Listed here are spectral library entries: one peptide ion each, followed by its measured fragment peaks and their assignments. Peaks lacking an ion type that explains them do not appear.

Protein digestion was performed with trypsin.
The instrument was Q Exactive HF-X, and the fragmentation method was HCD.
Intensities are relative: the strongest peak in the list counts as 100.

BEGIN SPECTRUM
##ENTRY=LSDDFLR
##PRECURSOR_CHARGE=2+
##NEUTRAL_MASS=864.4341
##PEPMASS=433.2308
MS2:
mz=752.37, intensity=100, assignment=y6
mz=734.36, intensity=6, assignment=y6-H2O
mz=665.33, intensity=53, assignment=y5
mz=648.31, intensity=1, assignment=y5-NH3
mz=550.31, intensity=27, assignment=y4
mz=465.17, intensity=1, assignment=SDDF internal
mz=435.28, intensity=24, assignment=y3
mz=418.25, intensity=1, assignment=y3-NH3
mz=378.13, intensity=2, assignment=DDF internal
mz=318.10, intensity=4, assignment=SDD internal
mz=298.14, intensity=1, assignment=b3-H2O
mz=288.21, intensity=5, assignment=y2
mz=271.18, intensity=6, assignment=y2-NH3
mz=261.16, intensity=2, assignment=FL internal
mz=233.17, intensity=4, assignment=FL-CO internal
mz=203.07, intensity=2, assignment=SD internal
mz=201.13, intensity=18, assignment=b2
mz=183.12, intensity=2, assignment=b2-H2O
mz=175.12, intensity=20, assignment=y1
mz=175.07, intensity=1, assignment=SD-CO internal
mz=173.13, intensity=32, assignment=a2
mz=158.09, intensity=2, assignment=y1-NH3
mz=120.08, intensity=12, assignment=imm F
END SPECTRUM
Estimated confidence: almost certain

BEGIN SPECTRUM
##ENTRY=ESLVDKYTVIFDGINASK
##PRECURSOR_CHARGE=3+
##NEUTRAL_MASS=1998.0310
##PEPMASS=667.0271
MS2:
mz=1164.64, intensity=5, assignment=y11
mz=1063.58, intensity=6, assignment=y10
mz=1035.55, intensity=22, assignment=b9
mz=1017.54, intensity=20, assignment=b9-H2O
mz=1007.56, intensity=5, assignment=a9
mz=964.52, intensity=30, assignment=y9
mz=936.48, intensity=15, assignment=b8
mz=918.47, intensity=22, assignment=b8-H2O
mz=851.44, intensity=100, assignment=y8
mz=835.43, intensity=9, assignment=b7
mz=834.41, intensity=5, assignment=y8-NH3
mz=817.41, intensity=8, assignment=b7-H2O
mz=704.37, intensity=73, assignment=y7
mz=686.35, intensity=5, assignment=y7-H2O
mz=589.34, intensity=58, assignment=y6
mz=532.32, intensity=7, assignment=y5
mz=526.25, intensity=5, assignment=b5-H2O
mz=492.29, intensity=5, assignment=KYTV internal
mz=459.74, intensity=6, assignment=b8-H2O^2
mz=419.23, intensity=25, assignment=y4
mz=411.23, intensity=9, assignment=b4-H2O
mz=402.20, intensity=5, assignment=y4-NH3
mz=330.17, intensity=9, assignment=b3
mz=328.19, intensity=16, assignment=LVD internal
mz=312.16, intensity=14, assignment=b3-H2O
mz=305.19, intensity=10, assignment=y3
mz=285.16, intensity=5, assignment=GIN internal
mz=263.11, intensity=8, assignment=FD internal
mz=261.16, intensity=8, assignment=IF internal
mz=244.13, intensity=7, assignment=DK internal
mz=235.11, intensity=7, assignment=FD-CO internal
mz=234.15, intensity=12, assignment=y2
mz=233.17, intensity=16, assignment=IF-CO internal
mz=228.14, intensity=7, assignment=IN internal
mz=217.08, intensity=7, assignment=b2
mz=213.16, intensity=10, assignment=LV internal
mz=201.13, intensity=14, assignment=SL internal
mz=200.14, intensity=13, assignment=IN-CO internal
mz=199.07, intensity=10, assignment=b2-H2O
mz=189.09, intensity=7, assignment=a2
mz=185.17, intensity=18, assignment=LV-CO internal
mz=173.13, intensity=18, assignment=SL-CO internal
mz=147.11, intensity=9, assignment=y1
mz=136.08, intensity=11, assignment=imm Y
mz=129.10, intensity=17, assignment=y1-H2O
mz=120.08, intensity=73, assignment=imm F
mz=102.06, intensity=8, assignment=a1
END SPECTRUM
Estimated confidence: almost certain